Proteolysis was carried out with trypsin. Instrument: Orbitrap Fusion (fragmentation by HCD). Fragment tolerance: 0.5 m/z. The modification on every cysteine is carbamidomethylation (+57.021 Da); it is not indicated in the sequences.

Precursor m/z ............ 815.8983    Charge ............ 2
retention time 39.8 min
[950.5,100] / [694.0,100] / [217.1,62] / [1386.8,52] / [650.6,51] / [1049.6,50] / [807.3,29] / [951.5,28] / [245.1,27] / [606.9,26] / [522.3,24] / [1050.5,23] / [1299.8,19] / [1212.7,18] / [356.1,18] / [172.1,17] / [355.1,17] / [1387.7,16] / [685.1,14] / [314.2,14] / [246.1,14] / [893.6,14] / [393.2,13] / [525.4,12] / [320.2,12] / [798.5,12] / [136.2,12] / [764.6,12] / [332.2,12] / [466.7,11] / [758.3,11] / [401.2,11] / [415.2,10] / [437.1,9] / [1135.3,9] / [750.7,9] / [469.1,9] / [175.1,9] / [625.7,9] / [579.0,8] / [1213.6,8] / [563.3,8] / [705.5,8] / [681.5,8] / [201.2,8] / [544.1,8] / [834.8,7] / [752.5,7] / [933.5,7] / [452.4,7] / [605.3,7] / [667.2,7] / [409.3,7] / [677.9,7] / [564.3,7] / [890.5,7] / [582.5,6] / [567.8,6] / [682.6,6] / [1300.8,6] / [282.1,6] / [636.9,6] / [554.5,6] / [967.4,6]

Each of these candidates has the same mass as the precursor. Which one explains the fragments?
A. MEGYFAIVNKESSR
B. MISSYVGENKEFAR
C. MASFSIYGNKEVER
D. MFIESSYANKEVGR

Candidate B. Tally of matched b and y ions: 4 for A, 20 for B, 5 for C and 5 for D.

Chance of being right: 0.99
What each peak is:
* 175.1 = y(1)
* 393.2 = y(3)
* 522.3 = y(4)
* 764.6 = y(6)
* 893.6 = y(7)
* 950.5 = y(8)
* 1049.6 = y(9)
* 525.4 = y(9)²⁺
* 1212.7 = y(10)
* 606.9 = y(10)²⁺
* 1299.8 = y(11)
* 1386.8 = y(12)
* 694.0 = y(12)²⁺
* 750.7 = y(13)²⁺
* 245.1 = b(2)
* 332.2 = b(3)
* 582.5 = b(5)
* 681.5 = b(6)
* 933.5 = y(8)-NH3
* 314.2 = b(3)-H2O
* 401.2 = b(4)-H2O
* 217.1 = a(2)
* 554.5 = a(5)
* 650.6 = y(5) or y(11)²⁺
* 807.3 = prec-H2O²⁺
* 136.2 = imm Y
* 951.5 = y(8)+i
* 1050.5 = y(9)+i
* 1213.6 = y(10)+i
* 1300.8 = y(11)+i
* 1387.7 = y(12)+i